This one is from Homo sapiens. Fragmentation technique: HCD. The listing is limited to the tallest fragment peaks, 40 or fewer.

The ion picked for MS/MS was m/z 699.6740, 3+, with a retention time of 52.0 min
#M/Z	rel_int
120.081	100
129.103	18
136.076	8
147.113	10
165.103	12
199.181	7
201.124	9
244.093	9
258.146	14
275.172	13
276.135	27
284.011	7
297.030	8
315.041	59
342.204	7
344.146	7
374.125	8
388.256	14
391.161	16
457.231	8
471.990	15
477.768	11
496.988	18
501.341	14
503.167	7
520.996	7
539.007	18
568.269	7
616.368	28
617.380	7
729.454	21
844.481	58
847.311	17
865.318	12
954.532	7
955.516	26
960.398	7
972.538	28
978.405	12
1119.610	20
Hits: {"FQDEEESLFQDIDLLQK": "confident"}
Modified residues: none | Theoretical neutral mass: 2095.9950 Da | Explained intensity: 73% | Cleavages seen: 12 of 16 | Measured neutral mass: 2096.000 Da | Residues the ladder does not order: F1-Q2, E4-S7
Marked peaks: 120.081 immonium F, 129.103 y1-H2O+, 147.113 y1+, 201.124 int SL, 244.093 int QD, 258.146 y2-NH3+, 275.172 y2+, 276.135 b2+, 342.204 int IDL, 344.146 int DID, 388.256 y3+, 391.161 b3+, 457.231 int DIDL, 477.768 y8-H2O++, 501.341 y4+, 616.368 y5+, 729.454 y6+, 844.481 y7+, 847.311 b7-H2O+, 865.318 b7+, 954.532 y8-H2O+, 955.516 y8-NH3+, 960.398 b8-H2O+, 972.538 y8+, 978.405 b8+, 1119.610 y9+